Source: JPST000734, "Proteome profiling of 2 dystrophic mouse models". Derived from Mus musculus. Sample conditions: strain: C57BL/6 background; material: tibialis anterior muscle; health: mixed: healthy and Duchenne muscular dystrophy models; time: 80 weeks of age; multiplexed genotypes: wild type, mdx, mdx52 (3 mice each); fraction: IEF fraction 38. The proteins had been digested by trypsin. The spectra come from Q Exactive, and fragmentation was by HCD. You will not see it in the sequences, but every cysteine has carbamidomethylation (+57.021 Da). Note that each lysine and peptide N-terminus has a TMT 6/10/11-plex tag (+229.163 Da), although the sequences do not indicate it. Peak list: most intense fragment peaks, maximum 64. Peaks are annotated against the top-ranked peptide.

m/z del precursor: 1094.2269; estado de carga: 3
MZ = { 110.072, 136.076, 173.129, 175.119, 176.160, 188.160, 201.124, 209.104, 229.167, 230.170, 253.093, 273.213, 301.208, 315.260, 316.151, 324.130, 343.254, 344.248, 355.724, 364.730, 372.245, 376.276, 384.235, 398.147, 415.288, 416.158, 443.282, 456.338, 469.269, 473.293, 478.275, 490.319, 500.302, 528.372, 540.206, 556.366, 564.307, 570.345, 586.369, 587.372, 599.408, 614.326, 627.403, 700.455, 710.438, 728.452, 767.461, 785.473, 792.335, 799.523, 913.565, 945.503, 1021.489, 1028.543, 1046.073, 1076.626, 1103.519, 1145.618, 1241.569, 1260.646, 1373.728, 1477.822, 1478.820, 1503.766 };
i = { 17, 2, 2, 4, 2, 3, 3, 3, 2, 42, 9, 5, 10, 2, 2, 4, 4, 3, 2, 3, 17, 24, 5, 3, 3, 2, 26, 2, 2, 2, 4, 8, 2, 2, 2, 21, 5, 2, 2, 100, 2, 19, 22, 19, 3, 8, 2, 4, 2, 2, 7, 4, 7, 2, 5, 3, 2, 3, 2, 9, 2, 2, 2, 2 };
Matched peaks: y1 (376.276); y2 (490.319); y3 (587.372); y4 (700.455); y5 (799.523); y6 (913.565); y7 (1076.626); b1 (301.208); b2 (372.245); b3 (443.282); b4 (556.366); b5 (627.403); b6 (728.452); b7 (785.473); b8 (945.503); b10 (1145.618); b11 (1260.646); b12 (1373.728); b18^2 (1021.489); b21^2 (1241.569); y2-NH3 (473.293); y3-NH3 (570.345); b6-H2O (710.438); b7-H2O (767.461); b9-H2O (1028.543); a1 (273.213); a2 (344.248); a3 (415.288); a4 (528.372); a5 (599.408); int. TV-CO (173.129); int. TV (201.124); int. AH (209.104); int. HD (253.093); int. TVD (316.151); int. AHD (324.130); int. HDY (416.158); immonium H (110.072); immonium Y (136.076); whole tag (230.170)
Peptide call: AAALATGCTVDIESEAHDYYNVIPNK
Reliability: confident, 99%
Modifications: only the fixed ones; Chemical formula: C138[13C]8H228N34[15N]2O47S; Mass error: +3.1 ppm; Matched intensity: 83%; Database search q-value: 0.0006